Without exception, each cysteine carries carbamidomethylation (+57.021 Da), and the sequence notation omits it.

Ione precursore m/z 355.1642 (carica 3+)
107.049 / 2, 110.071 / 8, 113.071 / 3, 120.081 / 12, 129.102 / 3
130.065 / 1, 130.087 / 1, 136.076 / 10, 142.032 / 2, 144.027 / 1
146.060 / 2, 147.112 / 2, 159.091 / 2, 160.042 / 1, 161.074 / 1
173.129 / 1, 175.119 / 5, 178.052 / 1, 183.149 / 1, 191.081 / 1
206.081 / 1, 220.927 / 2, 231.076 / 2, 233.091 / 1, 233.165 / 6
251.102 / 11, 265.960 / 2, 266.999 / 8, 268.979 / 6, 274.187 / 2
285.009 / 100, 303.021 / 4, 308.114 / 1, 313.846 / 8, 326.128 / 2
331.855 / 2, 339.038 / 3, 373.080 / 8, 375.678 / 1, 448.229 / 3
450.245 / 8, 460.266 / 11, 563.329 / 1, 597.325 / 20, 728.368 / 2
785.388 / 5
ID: DYGMHWVR 0.99
Modifications: none; Molecular formula: C48H66N14O12S; Matched intensity: 28%; Cleavages seen: 6 of 7; Specificity: one end was not made by the enzyme; Order not shown by the fragments: D1-Y2
Interpreted peaks: 110.071 = imm(H) | 136.076 = imm(Y) | 159.091 = imm(W) | 175.119 = y1 | 251.102 = a2 | 274.187 = y2 | 326.128 = GMH internal | 460.266 = y3 | 597.325 = y4 | 728.368 = y5 | 785.388 = y6

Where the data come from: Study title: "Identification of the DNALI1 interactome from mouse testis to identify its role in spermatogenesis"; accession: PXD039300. The sample was obtained from Mus musculus. Recorded for this sample: material: testis; genotype: wild type; treatment: anti-DNALI1 immunoprecipitation; extract: anti-DNALI1 immunoprecipitate; method: Orbitrap Fusion HCD DDA. Digestion enzyme: trypsin. Multiply charged fragments may be listed at their singly charged m/z, since the data were charge-deconvoluted.